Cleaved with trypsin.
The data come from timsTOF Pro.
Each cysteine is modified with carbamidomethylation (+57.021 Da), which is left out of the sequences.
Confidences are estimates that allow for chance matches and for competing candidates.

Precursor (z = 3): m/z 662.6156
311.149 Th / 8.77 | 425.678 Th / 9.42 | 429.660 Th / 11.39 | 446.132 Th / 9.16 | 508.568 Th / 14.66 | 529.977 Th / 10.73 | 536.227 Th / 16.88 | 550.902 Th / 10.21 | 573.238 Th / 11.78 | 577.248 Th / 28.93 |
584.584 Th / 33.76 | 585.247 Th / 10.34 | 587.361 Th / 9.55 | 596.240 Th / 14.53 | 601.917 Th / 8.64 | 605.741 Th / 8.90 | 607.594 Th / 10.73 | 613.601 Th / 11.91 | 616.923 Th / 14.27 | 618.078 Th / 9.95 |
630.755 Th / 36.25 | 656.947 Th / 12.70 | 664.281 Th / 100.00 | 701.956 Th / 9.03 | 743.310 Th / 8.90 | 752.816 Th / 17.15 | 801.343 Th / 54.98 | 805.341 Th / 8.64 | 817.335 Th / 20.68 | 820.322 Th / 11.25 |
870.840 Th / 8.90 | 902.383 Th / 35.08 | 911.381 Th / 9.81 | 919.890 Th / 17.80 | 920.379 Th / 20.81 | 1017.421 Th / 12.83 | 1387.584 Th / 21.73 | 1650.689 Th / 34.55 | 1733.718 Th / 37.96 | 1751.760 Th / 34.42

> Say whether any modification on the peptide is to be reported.
No reportable modification.

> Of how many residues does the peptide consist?
Number of residues: 17.

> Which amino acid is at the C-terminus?
Arginine, R.

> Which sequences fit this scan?
1) FSTFDKDQDTHSGNCAR: confident

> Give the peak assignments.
{"y14^3": 550.902, "y10^2": 573.238, "y5": 577.248, "y15^3": 584.584, "y11^2": 630.755, "prec-NH3^3": 656.947, "y6": 664.281, "y13-H2O^2": 743.310, "y7": 801.343, "y14-NH3^2": 817.335, "b15^2": 870.840, "y8": 902.383, "y16-NH3^2": 911.381, "y16^2": 919.890, "y9": 1017.421, "y14": 1650.689, "y15-H2O": 1733.718, "y15": 1751.760}